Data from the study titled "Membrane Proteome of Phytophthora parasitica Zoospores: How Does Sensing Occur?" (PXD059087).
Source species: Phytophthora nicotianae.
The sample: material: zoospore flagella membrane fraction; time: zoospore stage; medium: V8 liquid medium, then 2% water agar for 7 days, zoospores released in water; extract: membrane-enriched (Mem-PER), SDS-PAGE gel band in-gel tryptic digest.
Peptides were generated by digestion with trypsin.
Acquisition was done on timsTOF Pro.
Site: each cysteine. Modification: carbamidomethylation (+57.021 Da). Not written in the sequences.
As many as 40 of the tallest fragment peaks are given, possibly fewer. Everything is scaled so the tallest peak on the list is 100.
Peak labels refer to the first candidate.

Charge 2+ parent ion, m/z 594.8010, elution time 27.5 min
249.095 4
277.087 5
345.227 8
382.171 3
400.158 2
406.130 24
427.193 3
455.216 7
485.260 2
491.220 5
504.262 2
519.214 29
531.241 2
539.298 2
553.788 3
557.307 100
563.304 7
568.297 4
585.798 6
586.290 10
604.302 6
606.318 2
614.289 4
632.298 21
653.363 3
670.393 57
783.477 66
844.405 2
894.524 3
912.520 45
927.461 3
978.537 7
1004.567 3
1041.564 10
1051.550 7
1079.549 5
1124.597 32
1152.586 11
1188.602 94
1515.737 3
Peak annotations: 345.227 (y3 +GLR); 557.307 (y5 +PD); 670.393 (y6 +L); 783.477 (y7 +L); 912.520 (y8 +E); 1041.564 (y9 +E); 277.087 (b2 +M(+15.99)E); 406.130 (b3 +E); 519.214 (b4 +L); 632.298 (b5 +L); 539.298 (y5-H2O); 653.363 (y6-NH3); 455.216 (b4-CH4SO); 568.297 (b5-CH4SO); 614.289 (b5-H2O); 249.095 (a2); 491.220 (a4); 604.302 (a5); 585.798 (precursor-H2O++); 586.290 (precursor-NH3++); 1188.602 (precursor); 485.260 (internal EELL)
Top hit: M(+15.99)EELLPDGLR (confidence 99%)
PTMs: oxidation on M1
Chemical formula: C50H85N13O18S
Precursor mass error: +1.5 ppm
Explained intensity: 83%
Cleavages seen: 6 of 9
Measured neutral mass: 1187.587 Da
Order not fixed by the main ion series: P6-D7, G8-R10